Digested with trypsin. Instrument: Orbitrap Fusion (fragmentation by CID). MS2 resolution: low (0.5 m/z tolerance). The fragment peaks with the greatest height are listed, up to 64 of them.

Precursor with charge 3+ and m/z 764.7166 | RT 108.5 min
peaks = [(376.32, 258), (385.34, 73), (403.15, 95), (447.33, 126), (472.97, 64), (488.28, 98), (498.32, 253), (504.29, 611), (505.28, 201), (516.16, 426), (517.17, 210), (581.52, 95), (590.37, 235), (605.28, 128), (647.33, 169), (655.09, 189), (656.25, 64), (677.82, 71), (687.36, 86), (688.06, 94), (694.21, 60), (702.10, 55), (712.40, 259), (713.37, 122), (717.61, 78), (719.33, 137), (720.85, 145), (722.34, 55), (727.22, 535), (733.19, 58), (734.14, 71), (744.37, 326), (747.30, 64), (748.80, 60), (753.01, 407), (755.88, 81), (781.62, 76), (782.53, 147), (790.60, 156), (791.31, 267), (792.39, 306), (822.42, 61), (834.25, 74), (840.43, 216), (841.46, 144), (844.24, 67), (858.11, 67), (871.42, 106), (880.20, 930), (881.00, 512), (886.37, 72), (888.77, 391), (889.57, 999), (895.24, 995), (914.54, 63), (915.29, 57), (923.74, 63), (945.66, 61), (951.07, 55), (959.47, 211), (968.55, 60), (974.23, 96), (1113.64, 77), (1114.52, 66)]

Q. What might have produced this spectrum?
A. ITMGLPVGAC[+57.0215]INC[+57.0215]ADNTGAK[+229.1629]
Confidence: almost certain, 99%
Runners-up: -

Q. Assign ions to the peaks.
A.
m/z 376.32: y1
m/z 403.15: b4
m/z 447.33: y2
m/z 488.28: a5
m/z 498.32: b5-H2O
m/z 504.29: y3
m/z 505.28: y3 13C
m/z 516.16: b5
m/z 590.37: y9 2+
m/z 605.28: y4
m/z 712.40: b7
m/z 713.37: b7 13C
m/z 719.33: y5
m/z 720.85: b14-H2O 2+
m/z 727.22: y11 2+
m/z 791.31: y13 2+
m/z 822.42: b9-H2O
m/z 840.43: b9 or y14 2+
m/z 888.77: y15 2+
m/z 895.24: b17 2+
m/z 914.54: b18-H2O 2+
m/z 945.66: y16 2+
m/z 974.23: y17 2+
m/z 1113.64: b11
m/z 1114.52: b11 13C

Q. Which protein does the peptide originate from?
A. 60S ribosomal protein L23 (PAPYR_3987, A0ABQ8UN69), residues 398 to 417.

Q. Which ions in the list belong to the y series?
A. y1, y2, y3, y4, y5, y9, y11, y13, y15, y16 and y17.

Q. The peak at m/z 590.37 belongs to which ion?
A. The ion observed at m/z 590.37 is y9 2+. It represents the last 9 residues (NCADNTGAK), charge 2+.